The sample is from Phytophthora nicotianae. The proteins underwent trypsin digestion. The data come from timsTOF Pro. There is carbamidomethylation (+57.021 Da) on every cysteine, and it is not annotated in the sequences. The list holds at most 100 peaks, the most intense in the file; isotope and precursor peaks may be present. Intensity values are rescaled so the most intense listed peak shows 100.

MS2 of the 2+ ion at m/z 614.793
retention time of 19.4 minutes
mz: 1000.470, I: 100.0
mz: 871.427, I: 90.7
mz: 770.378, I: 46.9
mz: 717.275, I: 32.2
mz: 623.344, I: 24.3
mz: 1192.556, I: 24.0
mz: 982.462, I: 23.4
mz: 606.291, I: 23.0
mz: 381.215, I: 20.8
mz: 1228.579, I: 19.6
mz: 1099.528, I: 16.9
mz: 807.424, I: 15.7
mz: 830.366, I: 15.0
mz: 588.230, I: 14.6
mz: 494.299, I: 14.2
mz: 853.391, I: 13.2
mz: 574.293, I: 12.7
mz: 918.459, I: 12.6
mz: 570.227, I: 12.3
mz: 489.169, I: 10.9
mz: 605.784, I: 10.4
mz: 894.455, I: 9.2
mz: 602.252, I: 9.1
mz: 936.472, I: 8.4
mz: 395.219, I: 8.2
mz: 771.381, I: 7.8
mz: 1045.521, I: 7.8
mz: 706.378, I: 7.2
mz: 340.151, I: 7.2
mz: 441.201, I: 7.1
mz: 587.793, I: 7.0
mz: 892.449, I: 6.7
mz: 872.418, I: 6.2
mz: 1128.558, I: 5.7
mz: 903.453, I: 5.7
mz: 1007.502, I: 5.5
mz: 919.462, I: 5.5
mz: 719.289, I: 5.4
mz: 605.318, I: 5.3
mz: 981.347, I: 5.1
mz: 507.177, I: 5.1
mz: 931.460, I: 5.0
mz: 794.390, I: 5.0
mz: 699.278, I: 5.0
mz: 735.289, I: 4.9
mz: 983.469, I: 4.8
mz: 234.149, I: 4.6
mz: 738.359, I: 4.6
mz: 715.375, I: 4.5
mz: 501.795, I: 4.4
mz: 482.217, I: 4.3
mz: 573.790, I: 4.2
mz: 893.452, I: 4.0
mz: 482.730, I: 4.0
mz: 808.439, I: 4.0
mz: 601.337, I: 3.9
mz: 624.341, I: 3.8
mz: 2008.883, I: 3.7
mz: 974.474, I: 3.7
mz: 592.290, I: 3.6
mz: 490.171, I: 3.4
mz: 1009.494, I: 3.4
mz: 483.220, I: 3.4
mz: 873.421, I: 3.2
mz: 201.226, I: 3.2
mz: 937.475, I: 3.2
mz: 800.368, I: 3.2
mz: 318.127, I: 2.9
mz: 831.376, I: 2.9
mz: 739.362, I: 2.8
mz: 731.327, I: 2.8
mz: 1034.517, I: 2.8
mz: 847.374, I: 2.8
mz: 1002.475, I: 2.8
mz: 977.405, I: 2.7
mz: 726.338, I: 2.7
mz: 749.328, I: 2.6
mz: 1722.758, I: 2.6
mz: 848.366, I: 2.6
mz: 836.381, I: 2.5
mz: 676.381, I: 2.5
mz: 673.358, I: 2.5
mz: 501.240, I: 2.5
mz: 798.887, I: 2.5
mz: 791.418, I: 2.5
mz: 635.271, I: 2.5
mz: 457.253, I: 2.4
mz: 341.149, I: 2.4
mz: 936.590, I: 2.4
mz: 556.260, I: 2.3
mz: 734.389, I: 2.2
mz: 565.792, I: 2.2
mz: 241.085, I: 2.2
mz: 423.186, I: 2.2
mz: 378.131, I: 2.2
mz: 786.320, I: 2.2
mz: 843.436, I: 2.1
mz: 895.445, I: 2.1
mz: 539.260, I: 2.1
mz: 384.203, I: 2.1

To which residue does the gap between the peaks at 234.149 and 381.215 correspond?
That is a gap of 147.066, so it matches phenylalanine (F) (residue mass 147.068).

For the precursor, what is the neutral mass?
1227.571 Da = 2 × (m/z − 1.00728).

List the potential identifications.
* EVETM[Oxidation]EIFSK (near certain)

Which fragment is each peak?
  234.149 y2
  340.151 b3-18
  381.215 y3
  441.201 b4-18
  494.299 y4
  507.177 int. ETM[Oxidation]E
  588.230 b5-18
  605.784 precursor-18^2
  623.344 y5
  706.378 y6-64
  717.275 b6-18
  735.289 b6
  770.378 y6
  771.381 y6+i
  807.424 y7-64
  830.366 b7-18
  831.376 b7-18+i
  871.427 y7
  936.472 y8-64
  937.475 y8-64+i
  982.462 y8-18
  983.469 y8-18+i
  1000.470 y8
  1228.579 precursor